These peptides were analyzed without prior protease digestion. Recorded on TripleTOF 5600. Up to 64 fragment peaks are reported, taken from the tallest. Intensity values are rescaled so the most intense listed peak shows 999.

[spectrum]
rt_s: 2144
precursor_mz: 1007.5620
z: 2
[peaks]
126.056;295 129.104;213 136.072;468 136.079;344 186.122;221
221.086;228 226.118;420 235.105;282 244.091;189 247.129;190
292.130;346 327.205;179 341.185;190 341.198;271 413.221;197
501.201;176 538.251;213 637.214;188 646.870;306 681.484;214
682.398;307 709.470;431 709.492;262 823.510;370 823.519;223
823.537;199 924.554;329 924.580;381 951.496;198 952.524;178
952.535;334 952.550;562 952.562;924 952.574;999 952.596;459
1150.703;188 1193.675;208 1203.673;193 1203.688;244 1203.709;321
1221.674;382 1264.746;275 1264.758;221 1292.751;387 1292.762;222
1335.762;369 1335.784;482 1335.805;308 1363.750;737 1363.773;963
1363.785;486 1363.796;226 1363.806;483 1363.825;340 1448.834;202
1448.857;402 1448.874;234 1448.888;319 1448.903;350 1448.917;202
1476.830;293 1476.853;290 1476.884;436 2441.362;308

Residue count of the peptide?
19 residues in total.

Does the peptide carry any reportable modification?
None to report.

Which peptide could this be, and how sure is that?
NVLRIINEPTAAAIAYGLD
P(correct): 99%

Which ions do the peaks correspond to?
1363.773: b13 | 952.562: b8 | 1335.784: a13 | 709.470: b6 | 1448.857: a14 | 1292.751: b12 | 292.130: int. AYG | 924.554: a8 | 682.398: b13^2+ | 646.870: b12^2+ | 1476.853: b14 | 1264.746: a12 | 1203.688: b11-H2O | 823.519: b7 | 186.122: a2 | 681.484: a6 | 538.251: y5 | 341.185: int. PTAA | 247.129: y2 | 327.205: b3

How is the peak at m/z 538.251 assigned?
Ion y5 is the peak at m/z 538.251: the last 5 residues (AYGLD), charge 1+.